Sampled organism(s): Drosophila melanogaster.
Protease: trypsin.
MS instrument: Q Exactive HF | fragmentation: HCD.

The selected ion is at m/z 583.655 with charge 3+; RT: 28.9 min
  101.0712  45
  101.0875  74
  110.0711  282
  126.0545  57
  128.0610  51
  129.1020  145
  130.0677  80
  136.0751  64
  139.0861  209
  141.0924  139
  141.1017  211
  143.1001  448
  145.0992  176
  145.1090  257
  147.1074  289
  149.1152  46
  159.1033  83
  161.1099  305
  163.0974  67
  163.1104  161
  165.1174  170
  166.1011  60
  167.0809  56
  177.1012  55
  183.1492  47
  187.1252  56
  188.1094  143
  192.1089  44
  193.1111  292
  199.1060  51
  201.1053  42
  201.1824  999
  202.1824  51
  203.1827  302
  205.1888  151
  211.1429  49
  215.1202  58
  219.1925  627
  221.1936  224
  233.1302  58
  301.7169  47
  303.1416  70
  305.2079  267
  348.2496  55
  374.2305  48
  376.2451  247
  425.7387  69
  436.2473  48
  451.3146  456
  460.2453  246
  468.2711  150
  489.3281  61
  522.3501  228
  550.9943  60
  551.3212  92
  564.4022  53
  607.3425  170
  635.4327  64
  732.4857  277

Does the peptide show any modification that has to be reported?
Modified: yes (an iTRAQ 8-plex tag on the N-terminus, phosphorylation on S5 and an iTRAQ 8-plex tag on K9).

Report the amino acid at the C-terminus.
It is lysine (K).

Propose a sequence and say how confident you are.
[iTRAQ8plex]-YRPES[Phospho]PLAK[iTRAQ8plex]
Chance of being right: 0.99

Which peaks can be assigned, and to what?
immonium Y 136.0751; cleaved tag 305.2079; b(4)²⁺ 425.7387; y(1) 451.3146; b(5)-H3PO4²⁺ 460.2453; b(1) 468.2711; y(2) 522.3501; precursor-H3PO4³⁺ 550.9943; b(2)-NH3 607.3425; y(3) 635.4327; y(4) 732.4857

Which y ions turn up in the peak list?
y1, y2, y3 and y4.

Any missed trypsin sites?
No, none.